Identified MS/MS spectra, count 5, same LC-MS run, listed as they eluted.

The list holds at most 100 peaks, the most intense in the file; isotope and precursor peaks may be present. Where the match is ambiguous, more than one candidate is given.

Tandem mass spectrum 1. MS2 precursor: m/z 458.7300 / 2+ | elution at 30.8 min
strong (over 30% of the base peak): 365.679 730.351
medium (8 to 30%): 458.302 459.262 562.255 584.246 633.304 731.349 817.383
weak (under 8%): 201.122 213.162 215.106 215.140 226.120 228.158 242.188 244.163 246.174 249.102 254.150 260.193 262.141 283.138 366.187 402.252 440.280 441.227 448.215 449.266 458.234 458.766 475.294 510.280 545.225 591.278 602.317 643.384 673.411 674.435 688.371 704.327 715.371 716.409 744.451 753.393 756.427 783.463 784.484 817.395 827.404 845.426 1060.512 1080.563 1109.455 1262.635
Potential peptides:
#1 VSPANWDK: 99%
PTMs: none
Calculated mass: 915.4450 Da
Annotated peaks: y2 262.141; internal-PAN 283.138; y6^2+ 365.679; y3 448.215; y4-NH3 545.225; y4 562.255; internal-PANWD 584.246; y5 633.304; y6 730.351; y6 iso1 731.349; y7 817.383

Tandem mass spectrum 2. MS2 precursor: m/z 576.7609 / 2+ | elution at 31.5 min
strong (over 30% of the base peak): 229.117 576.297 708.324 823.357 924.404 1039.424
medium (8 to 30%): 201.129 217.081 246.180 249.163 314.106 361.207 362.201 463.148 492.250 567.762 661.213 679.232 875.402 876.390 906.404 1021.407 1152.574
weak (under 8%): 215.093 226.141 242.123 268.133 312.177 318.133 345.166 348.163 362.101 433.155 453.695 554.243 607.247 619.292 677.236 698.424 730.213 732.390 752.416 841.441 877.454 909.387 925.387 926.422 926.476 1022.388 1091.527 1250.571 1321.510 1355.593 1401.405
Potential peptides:
#1 LDTDTDMDVK: 99%
PTMs: none
Calculated mass: 1151.5016 Da
Annotated peaks: internal-DT 217.081; b2 229.117; y2 246.180; y3 361.207; internal-DMD 362.101; internal-DTDT 433.155; y8-H2O^2+ 453.695; internal-DTDM 463.148; y4 492.250; prec-H2O^2+ 567.762; y6 708.324; y7 823.357; y8-H2O 906.404; y8 924.404; y9-H2O 1021.407; y9-NH3 1022.388; y9 1039.424

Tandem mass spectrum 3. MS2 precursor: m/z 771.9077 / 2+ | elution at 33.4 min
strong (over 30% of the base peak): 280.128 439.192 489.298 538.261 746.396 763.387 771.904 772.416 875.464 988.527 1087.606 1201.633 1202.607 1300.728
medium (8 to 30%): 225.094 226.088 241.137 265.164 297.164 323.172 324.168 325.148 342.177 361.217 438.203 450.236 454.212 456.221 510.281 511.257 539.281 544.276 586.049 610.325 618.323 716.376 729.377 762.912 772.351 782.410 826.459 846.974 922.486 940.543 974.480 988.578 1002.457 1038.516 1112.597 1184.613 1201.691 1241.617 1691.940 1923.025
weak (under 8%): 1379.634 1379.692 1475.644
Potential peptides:
#1 QNVNVLEQEKVDK: 99%
PTMs: none
Calculated mass: 1541.8049 Da
Annotated peaks: b3-H2O 324.168; b3-NH3 325.148; b3 342.177; b4-H2O 438.203; b4-NH3 439.192; b4 456.221; y4 489.298; b5-NH3 538.261; y6-NH3 729.377; y6 746.396; prec-H2O^2+ 762.912; prec-NH3^2+ 763.387; y7 875.464; y8 988.527; y9 1087.606; y10-NH3 1184.613; y10 1201.633; y11 1300.728; b12-NH3 1379.692

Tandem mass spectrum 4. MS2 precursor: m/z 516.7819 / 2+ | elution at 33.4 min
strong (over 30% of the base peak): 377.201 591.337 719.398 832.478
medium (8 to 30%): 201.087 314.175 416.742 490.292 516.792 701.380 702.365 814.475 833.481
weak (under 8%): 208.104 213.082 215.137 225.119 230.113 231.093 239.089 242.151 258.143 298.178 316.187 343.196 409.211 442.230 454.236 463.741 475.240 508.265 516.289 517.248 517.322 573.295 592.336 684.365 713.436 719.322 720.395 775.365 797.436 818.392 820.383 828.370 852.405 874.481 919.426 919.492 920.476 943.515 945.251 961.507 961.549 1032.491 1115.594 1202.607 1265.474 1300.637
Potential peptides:
#1 AELQTLTEK: 99%
PTMs: none
Calculated mass: 1031.5499 Da
Annotated peaks: b2 201.087; internal-TL 215.137; internal-QT 230.113; internal-LQ 242.151; y2-H2O 258.143; internal-TLT-H2O 298.178; b3 314.175; internal-TLT 316.187; internal-LQT 343.196; y3 377.201; y7^2+ 416.742; b4 442.230; y4 490.292; prec-NH3^2+ 508.265; y5 591.337; y5 iso1 592.336; y6-H2O 701.380; y6-NH3 702.365; y6 719.398; y7-H2O 814.475; y7 832.478; y7 iso1 833.481; y8-H2O 943.515; y8 961.507

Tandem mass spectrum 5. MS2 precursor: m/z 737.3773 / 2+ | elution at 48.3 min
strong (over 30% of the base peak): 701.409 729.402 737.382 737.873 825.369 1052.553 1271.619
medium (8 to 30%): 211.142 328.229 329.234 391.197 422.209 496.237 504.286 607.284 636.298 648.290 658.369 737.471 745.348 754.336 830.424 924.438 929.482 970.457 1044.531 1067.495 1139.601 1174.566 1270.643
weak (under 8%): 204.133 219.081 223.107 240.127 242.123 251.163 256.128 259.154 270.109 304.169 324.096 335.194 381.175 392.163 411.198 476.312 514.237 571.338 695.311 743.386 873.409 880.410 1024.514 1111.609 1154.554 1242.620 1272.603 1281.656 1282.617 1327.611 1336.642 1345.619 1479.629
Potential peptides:
#1 RFSLPGAPPESMGK: 99%
PTMs: none
Calculated mass: 1472.7446 Da
Annotated peaks: y2 204.133; y4 422.209; b4 504.286; y6 648.290; b6 658.369; a7 701.409; b7 729.402; y7 745.348; y9 873.409; y10 970.457; b10 1052.553; b11 1139.601; a12 1242.620; b12 1270.643

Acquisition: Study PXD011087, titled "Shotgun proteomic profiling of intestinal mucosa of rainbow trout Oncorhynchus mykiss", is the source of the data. The sample was taken from Oncorhynchus mykiss. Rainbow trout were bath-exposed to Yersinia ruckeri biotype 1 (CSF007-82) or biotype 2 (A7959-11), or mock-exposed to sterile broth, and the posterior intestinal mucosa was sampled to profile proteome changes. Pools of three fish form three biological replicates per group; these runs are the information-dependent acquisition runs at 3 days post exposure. Sample details: material: posterior intestinal mucosa; treatment: Yersinia ruckeri biotype 1 (CSF007-82) bath exposure; time: 3 days post exposure; extract: FASP tryptic digest. Proteolysis was carried out with trypsin. Instrument used: TripleTOF 5600.